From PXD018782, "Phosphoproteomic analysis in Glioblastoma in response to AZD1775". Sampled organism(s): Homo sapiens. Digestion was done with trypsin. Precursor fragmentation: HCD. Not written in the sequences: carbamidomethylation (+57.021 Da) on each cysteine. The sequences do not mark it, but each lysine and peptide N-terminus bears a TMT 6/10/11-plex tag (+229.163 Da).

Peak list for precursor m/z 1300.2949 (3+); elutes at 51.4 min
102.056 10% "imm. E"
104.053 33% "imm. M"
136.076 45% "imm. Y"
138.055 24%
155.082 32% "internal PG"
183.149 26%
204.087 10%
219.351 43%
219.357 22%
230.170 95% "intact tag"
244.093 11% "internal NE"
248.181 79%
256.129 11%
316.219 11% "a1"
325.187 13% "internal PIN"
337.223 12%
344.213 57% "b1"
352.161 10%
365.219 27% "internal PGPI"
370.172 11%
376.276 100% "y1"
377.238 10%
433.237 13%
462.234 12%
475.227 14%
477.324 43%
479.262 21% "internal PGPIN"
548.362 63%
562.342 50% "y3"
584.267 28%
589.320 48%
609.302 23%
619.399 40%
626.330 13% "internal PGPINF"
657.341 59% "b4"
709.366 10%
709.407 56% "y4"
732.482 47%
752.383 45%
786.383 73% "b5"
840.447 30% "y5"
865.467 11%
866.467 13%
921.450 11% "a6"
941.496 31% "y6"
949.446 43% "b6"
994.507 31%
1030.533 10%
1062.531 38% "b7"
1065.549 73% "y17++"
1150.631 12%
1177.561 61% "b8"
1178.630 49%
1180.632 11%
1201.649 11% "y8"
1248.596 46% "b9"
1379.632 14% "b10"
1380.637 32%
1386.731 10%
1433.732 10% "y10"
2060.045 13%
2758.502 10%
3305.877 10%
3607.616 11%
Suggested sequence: NPTDEYLDAMM(+15.99)NEAPGPINFTMFLTMFGEK (confidence 70%) / NPTDEYLDAMMNEAPGPINFTM(+15.99)FLTMFGEK (confidence 20%)
Source protein: Myosin regulatory light chain 12A (MYL12A, P19105); Residues: 63-92